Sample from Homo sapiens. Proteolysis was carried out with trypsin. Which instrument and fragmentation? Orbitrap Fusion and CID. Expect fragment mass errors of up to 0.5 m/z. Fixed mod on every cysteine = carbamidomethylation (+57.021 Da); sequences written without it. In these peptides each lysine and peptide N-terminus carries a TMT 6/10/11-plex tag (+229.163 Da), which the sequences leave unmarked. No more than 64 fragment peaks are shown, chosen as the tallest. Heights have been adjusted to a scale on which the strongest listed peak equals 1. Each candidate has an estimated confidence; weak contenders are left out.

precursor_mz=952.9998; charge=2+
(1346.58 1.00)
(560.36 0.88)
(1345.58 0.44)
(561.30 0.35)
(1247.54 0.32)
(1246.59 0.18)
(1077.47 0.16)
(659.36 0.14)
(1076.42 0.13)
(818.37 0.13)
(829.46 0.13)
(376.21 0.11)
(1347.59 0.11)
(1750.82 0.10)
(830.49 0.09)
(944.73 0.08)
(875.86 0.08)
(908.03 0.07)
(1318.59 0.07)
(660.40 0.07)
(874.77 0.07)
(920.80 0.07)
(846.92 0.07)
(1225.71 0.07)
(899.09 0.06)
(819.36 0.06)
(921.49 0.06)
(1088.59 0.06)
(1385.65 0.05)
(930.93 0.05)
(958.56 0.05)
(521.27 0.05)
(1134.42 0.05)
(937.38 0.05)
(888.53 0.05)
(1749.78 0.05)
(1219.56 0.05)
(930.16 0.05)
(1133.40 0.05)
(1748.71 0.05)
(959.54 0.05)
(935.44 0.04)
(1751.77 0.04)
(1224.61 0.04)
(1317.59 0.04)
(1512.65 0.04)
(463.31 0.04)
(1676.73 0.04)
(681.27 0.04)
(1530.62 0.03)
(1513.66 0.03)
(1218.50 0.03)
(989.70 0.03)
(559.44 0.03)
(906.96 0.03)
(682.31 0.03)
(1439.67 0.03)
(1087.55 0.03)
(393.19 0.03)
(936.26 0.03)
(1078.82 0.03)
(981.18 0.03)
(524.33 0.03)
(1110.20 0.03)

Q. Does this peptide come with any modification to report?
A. No, there is none to report.

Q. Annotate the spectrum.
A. 376.21 (y1 +K), 463.31 (y2 +S), 560.36 (y3 +P), 659.36 (y4 +V), 829.46 (y6 +GL), 958.56 (y7 +E), 1087.55 (y8 +E), 1224.61 (y9 +H), 393.19 (b1 +Y), 521.27 (b2 +Q), 681.27 (b3 +C), 818.37 (b4 +H), 1076.42 (b6 +EE), 1133.40 (b7 +G), 1246.59 (b8 +L), 1345.58 (b9 +V), 1218.50 (a8), 1317.59 (a9), 561.30 (y3 iso1), 660.40 (y4 iso1), 819.36 (b4 iso1), 830.49 (y6 iso1)

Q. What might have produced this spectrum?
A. YQCHEEGLVPSK
Posterior probability: 0.99